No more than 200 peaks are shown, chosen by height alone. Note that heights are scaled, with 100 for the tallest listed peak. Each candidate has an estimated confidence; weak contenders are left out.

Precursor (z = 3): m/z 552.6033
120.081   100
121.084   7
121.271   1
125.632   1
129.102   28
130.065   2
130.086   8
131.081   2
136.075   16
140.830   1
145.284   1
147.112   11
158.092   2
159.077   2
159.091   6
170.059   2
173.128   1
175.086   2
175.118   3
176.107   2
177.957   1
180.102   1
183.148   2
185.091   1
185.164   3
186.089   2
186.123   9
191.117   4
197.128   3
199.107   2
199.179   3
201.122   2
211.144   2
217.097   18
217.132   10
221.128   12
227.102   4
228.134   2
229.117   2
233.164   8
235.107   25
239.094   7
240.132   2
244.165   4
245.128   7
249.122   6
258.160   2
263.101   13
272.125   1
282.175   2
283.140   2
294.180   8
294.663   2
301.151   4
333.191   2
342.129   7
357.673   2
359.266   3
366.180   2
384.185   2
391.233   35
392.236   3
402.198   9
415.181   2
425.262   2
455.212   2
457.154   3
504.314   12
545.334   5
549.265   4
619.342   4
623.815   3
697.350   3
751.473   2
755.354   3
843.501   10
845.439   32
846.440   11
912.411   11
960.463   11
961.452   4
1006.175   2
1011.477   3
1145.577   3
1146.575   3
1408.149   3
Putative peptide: FDFTGKDPEDLPFK
Match confidence: 99%
Modified residues: none; Mass error: +0.1 ppm; Intensity explained: 71%; Bonds covered: 10 of 13; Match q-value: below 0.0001; Taxon: Mytilus edulis; Measured neutral mass: 1654.788 Da; Residues the ladder does not order: F1-D2, G5-K6, P8-E9
Annotation:
120.081  immonium F
121.084  immonium F 13C
129.102  y1-18
130.086  y1-17
131.081  TG-28 internal
147.112  y1
159.077  TG internal
183.148  LP-28 internal
186.123  GK internal
199.107  PE-28 internal
201.122  DL-28 internal
211.144  LP internal
217.132  PF-28 internal
221.128  FT-28 internal
227.102  PE internal
229.117  DL internal
235.107  a2
245.128  PF internal
249.122  FT internal
263.101  b2
294.180  y2
301.151  GKD internal
342.129  DPE internal
366.180  y6-17^2
391.233  y3
392.236  y3 13C
402.198  TGKD internal
455.212  PEDL internal
457.154  DPED internal
504.314  y4
619.342  y5
623.815  y11^2
697.350  y12^2
845.439  y7
846.440  y7 13C
960.463  y8
1145.577  y10
1146.575  y10 13C

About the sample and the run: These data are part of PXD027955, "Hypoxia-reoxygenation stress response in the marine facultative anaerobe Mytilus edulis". The specimen is from Mytilus edulis. Sample conditions: material: digestive gland mitochondria; extract: phosphoprotein enrichment; treatment: normoxic control. Digestion enzyme: trypsin. Data acquired on Q Exactive.